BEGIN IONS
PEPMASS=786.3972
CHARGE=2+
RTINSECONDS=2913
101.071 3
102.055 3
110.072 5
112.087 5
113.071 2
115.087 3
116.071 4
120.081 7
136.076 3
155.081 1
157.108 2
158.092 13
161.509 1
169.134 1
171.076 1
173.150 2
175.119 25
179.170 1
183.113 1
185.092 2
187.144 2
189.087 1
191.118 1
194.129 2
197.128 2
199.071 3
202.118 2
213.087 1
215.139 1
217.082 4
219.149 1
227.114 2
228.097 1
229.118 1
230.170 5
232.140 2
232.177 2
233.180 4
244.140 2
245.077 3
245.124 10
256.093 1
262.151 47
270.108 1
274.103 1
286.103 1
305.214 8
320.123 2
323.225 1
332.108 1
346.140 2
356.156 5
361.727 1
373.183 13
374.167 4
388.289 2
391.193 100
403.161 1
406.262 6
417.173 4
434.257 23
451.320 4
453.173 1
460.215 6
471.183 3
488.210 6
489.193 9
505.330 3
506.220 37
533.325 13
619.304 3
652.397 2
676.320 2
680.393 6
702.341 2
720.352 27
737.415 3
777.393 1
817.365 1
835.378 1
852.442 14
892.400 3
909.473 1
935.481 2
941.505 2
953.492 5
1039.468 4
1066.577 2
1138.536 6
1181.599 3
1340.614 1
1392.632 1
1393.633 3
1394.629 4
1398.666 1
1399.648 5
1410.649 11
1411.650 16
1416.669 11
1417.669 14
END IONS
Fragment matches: 175.119 is y1 | 262.151 is y2 | 391.193 is y3 | 506.220 is y4 | 619.304 is y5 | 720.352 is y6 | 835.378 is y7 | 892.400 is y8 | 1039.468 is y9 | 1138.536 is y10 | 434.257 is b1 | 533.325 is b2 | 680.393 is b3 | 737.415 is b4 | 852.442 is b5 | 953.492 is b6 | 1066.577 is b7 | 1181.599 is b8 | 157.108 is y1-H2O | 158.092 is y1-NH3 | 244.140 is y2-H2O | 245.124 is y2-NH3 | 373.183 is y3-H2O | 374.167 is y3-NH3 | 488.210 is y4-H2O | 489.193 is y4-NH3 | 702.341 is y6-H2O | 817.365 is y7-H2O | 935.481 is b6-H2O | 406.262 is a1 | 505.330 is a2 | 652.397 is a3 | 777.393 is p-H2O++ | 187.144 is TL-CO internal | 189.087 is DT-CO internal | 197.128 is TL-H2O internal | 199.071 is DT-H2O internal | 215.139 is TL internal | 217.082 is DT internal | 229.118 is LN(deam) internal | 245.077 is N(deam)E internal | 256.093 is GDT-H2O internal | 274.103 is GDT internal | 320.123 is FGD internal | 332.108 is N(deam)ES internal | 102.055 is immonium E | 112.087 is immonium R-NH3 | 120.081 is immonium F | 305.214 is intact tag
Call: (tmtpro)-EVFGDTLN(deam)ESR (secure, 99%)
Modified residues: a TMTpro tag on the N-terminus and deamidation on N8
Formula: C61[13C]7H107N15[15N]2O25
Explained intensity: 73%
Stretches of unproven order: none

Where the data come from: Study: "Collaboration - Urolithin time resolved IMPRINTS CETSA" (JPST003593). The specimen is from Homo sapiens. The sample: strain: HEK293; material: cells; fraction: 2. Protease for the digest: trypsin. The instrument was Q Exactive, and the fragmentation method was HCD.